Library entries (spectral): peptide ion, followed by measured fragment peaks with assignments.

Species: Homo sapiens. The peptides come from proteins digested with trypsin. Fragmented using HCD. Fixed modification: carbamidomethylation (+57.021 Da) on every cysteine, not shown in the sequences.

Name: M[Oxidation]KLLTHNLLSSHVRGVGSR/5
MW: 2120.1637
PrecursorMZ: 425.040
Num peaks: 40
110.0714 356 H immonium
129.1020 243
185.1641 101
199.1800 133
200.1386 156
289.8348 235 y8+++
354.8644 303
365.7188 480 y7++
380.4627 139
388.5460 141
408.6373 115
408.8353 194
409.0353 210
409.2350 92
412.2393 358 p-CH4SO^5
412.4400 546 p-CH4SO^5 isotope
412.6393 144 p-CH4SO^5 2nd isotope
412.8394 91 p-CH4SO^5 3rd isotope
421.4359 99 p-H2O^5
421.6376 143 p-NH3^5
427.7298 219 b7++
434.2471 434 y8++
462.2642 96
468.7570 89 y9-H2O++
477.7645 270 y9++
484.2721 141 b8++
497.0354 91
506.9456 214 y14+++
507.2784 222 y14+++ isotope
512.2725 122 y10-H2O++
515.2896 94
521.2802 999 y10++
531.7927 227
538.7797 126
540.6274 158 y15+++
577.8225 510 y11++
578.3234 517 y16+++
585.3073 215
634.3665 153 y12++
691.3855 152 y13++
Reliability: 0.99

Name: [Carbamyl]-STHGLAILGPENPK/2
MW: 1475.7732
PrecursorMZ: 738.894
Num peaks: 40
110.0715 999 H immonium
120.0809 309
129.0658 263
129.1021 343 y1-H2O
130.0863 164 y1-NH3
136.0753 232
147.1127 304 y1
173.1282 162
209.1396 572
226.1547 156 y2-H2O
237.1346 406
240.0975 447
244.0925 185 EN internal
244.1653 644 y2
341.1495 230
369.1508 354 b3
426.1731 564 b4
490.2496 162
511.2591 201 a5
539.2560 401 b5
566.3315 288
584.3020 263 y5
610.2938 554 b6
623.3499 418 y12++
641.3245 734 y6
675.3738 206
717.3932 183
723.3768 352 b7
732.3858 249
754.4082 532 y7
836.4612 194 b8
867.4948 310 y8
938.5299 537 y9
989.5300 183
990.5330 249 b10
1017.5273 491
1051.6160 192 y10
1108.6350 617 y11
1132.5776 174
1240.6022 317
Reliability: 0.99

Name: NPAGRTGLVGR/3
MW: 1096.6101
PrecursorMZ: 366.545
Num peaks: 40
112.0871 62 R-NH3 immonium
129.1030 57
158.0934 63 y1-NH3
172.1089 76
175.1203 418 y1
186.0220 48
195.0780 133 b2-NH3
197.1044 56
211.4455 47
215.1145 208 y2-NH3
231.6112 62
232.1417 679 y2
249.0884 247
261.1107 85
266.1149 51 b3-NH3
269.6606 78
285.1659 62 AGR internal
299.5089 112
314.1848 51 y3-NH3
327.1922 54
328.5303 63 y10+++
331.2105 938 y3
331.8587 88
338.8055 84
340.8213 77
355.1949 594
408.2469 692 y8++
435.2515 57 y9-NH3++
443.7672 824 y9++
448.7594 999
492.2945 128 y10++
501.3185 319 y5
550.2776 209
578.2722 376
602.3649 306 y6
655.3960 88
659.3842 65
663.3617 86
712.4210 70
1110.4031 73
Reliability: 0.99